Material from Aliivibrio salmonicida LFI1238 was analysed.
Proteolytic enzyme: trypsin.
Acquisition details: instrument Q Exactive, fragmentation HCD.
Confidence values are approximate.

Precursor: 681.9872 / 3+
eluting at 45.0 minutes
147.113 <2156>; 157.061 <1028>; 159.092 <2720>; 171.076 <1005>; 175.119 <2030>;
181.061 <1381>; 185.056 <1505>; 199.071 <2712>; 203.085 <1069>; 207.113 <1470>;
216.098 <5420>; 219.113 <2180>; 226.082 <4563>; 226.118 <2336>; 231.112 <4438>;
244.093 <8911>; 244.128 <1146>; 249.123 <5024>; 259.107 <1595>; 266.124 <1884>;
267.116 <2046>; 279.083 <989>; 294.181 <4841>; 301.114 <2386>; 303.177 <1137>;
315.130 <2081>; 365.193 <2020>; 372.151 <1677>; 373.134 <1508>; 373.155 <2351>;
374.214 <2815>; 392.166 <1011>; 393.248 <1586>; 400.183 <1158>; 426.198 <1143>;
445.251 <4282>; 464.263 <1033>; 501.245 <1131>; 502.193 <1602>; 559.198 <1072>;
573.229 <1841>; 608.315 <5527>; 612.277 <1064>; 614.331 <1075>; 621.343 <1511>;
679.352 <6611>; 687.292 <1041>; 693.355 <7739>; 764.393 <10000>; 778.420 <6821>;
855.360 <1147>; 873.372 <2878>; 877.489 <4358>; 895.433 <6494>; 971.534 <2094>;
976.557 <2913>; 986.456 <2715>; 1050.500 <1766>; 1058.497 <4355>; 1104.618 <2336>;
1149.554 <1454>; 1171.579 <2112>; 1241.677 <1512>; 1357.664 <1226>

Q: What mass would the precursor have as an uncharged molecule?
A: Evaluating 3 × (m/z − 1.00728) gives 2042.940 Da.

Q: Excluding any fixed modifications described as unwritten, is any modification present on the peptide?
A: No reportable modification.

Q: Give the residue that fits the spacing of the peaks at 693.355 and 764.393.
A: Gap: 71.038 | Match: alanine (A) | Residue mass: 71.037

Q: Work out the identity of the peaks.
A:
y_1: 147.11
y_2: 294.18
y_3: 393.25
y_6: 693.36
y_7: 764.39
y_8: 895.43
y_9: 1058.50
y_10: 1171.58
y_11: 1357.66
b_2: 244.09
b_3: 373.13
b_5: 559.20
b_6: 687.29
b_7: 873.37
b_8: 986.46
b_2-H2O: 226.08
b_7-H2O: 855.36
a_2: 216.10
int MA: 203.09
int DK: 244.13
int GNE: 301.11
int AGNE: 372.15
int GNEV: 400.18
int ADKW: 501.25
imm W: 159.09

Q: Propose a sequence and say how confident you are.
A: NEEADKWLYMAGNEVFK
Confidence in the match: 99%
Competing matches: nothing close
Apparently also in the isolation window: EFNEALVHQVVVAYAAGAR, 3+, precursor 682.03. Ions: y_1 175.12, y_3 303.18, y_4 374.21, y_5 445.25, y_6 608.32, y_7 679.35, y_8 778.42, y_9 877.49, y_10 976.56, y_11 1104.62, y_12 1241.68